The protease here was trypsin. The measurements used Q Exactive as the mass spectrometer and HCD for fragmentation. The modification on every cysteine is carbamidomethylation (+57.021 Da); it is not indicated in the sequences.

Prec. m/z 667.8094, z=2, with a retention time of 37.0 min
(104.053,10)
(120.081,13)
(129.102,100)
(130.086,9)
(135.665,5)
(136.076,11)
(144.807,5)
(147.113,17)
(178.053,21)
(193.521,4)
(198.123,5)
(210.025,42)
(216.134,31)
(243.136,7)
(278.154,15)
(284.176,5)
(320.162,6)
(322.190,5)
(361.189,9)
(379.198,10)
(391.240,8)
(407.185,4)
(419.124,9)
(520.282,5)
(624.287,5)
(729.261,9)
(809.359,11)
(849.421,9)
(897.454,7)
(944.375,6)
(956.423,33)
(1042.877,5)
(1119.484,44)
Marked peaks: y1+ at 147.113; y2+ at 278.154; y3+ at 391.240; y4+ at 520.282; y6+ at 809.359; y7+ at 956.423; y8+ at 1119.484; b2+ at 216.134; b3+ at 379.198; b7+ at 944.375; y1-H2O+ at 129.102; y1-NH3+ at 130.086; b2-H2O+ at 198.123; b3-H2O+ at 361.189; internal EI at 243.136; internal CEE at 419.124; immonium M at 104.053; immonium F at 120.081; immonium Y at 136.076
Call: SKYFCEEIMK - 99%
Mods: only the fixed ones
Calculated mass: 1333.6046 Da
Precursor mass error: -0.3 ppm
Bonds covered: 7 of 9
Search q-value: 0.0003
Precursor neutral mass: 1333.604 Da